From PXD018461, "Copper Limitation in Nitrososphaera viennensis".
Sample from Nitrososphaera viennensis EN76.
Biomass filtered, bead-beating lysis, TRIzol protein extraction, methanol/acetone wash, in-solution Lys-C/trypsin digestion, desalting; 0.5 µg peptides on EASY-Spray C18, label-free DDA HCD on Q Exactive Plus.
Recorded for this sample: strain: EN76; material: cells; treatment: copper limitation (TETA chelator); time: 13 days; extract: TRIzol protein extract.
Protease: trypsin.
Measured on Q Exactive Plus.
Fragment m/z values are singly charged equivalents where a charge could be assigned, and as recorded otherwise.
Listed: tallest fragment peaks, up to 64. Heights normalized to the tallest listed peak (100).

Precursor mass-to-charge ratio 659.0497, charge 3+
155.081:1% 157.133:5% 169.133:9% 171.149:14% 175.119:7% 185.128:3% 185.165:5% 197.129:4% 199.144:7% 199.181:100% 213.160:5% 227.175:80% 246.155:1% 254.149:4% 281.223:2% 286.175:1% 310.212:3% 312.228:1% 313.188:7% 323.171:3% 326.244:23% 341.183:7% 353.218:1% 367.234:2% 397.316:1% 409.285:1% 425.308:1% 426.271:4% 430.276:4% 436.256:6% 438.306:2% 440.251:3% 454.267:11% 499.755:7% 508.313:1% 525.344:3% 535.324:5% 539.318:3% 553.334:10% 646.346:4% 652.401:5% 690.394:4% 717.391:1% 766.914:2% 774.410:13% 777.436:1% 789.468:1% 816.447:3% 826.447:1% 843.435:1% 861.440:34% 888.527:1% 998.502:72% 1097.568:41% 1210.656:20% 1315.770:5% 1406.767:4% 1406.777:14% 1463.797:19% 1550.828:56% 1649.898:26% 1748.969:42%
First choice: IIVVSGPVLVHSGASEALAR
P(correct): 0.99
Mods: none | Elemental formula: C88H151N25O26 | Theoretical neutral mass: 1974.1262 Da | Share of listed intensity explained: 88% | Cleavages seen: 15 of 19 | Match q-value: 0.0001 | From protein: Ornithine cyclodeaminase (NVIE_014030, A0A060HJE4) | Location: 207-226 | Protein's organism: Nitrososphaera viennensis | Precursor neutral mass: 1974.127 Da
Matched peaks:
155.081:1% [GP internal] 157.133:5% [AL-CO internal] 169.133:9% [PV-CO internal] 171.149:14% [VV-CO internal] 175.119:7% [y1] 185.128:3% [AL internal] 185.165:5% [IV-CO internal] 197.129:4% [PV internal] 199.144:7% [VV internal] 199.181:100% [a2] 213.160:5% [IV internal] 227.175:80% [b2] 246.155:1% [y2] 254.149:4% [GPV internal] 281.223:2% [n/a] 286.175:1% [VVS internal] 310.212:3% [PVL internal] 312.228:1% [IVV internal] 313.188:7% [n/a] 323.171:3% [n/a] 326.244:23% [b3] 341.183:7% [VSGP internal] 353.218:1% [n/a] 367.234:2% [GPVL internal] 397.316:1% [a4] 409.285:1% [n/a] 425.308:1% [b4] 426.271:4% [n/a] 430.276:4% [y4] 436.256:6% [n/a] 438.306:2% [n/a] 440.251:3% [n/a] 454.267:11% [n/a] 499.755:7% [y10(2+)] 508.313:1% [n/a] 525.344:3% [n/a] 535.324:5% [n/a] 539.318:3% [n/a] 553.334:10% [n/a] 646.346:4% [y6] 652.401:5% [n/a] 690.394:4% [n/a] 717.391:1% [y7] 766.914:2% [y16-H2O(2+)] 774.410:13% [y8] 777.436:1% [n/a] 789.468:1% [n/a] 816.447:3% [y17-H2O(2+)] 826.447:1% [n/a] 843.435:1% [y9-H2O] 861.440:34% [y9] 888.527:1% [n/a] 998.502:72% [y10] 1097.568:41% [y11] 1210.656:20% [y12] 1315.770:5% [n/a] 1406.767:4% [n/a] 1406.777:14% [y14] 1463.797:19% [y15] 1550.828:56% [y16] 1649.898:26% [y17] 1748.969:42% [y18]